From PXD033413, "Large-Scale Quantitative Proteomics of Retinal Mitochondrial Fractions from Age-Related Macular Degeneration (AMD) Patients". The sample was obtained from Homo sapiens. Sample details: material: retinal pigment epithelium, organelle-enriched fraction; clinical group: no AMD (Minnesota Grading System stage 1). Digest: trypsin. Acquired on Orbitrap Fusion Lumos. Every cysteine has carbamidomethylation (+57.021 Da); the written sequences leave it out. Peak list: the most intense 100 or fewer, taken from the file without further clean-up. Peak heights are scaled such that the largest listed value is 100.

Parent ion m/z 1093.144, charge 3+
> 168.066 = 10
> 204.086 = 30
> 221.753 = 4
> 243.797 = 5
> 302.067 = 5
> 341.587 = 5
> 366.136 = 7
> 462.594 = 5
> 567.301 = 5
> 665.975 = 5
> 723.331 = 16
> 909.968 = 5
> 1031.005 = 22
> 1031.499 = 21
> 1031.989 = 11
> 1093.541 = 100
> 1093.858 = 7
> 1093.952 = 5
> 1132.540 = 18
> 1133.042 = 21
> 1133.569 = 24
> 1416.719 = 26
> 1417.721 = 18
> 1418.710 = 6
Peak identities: nothing assigned
Shortlist: none found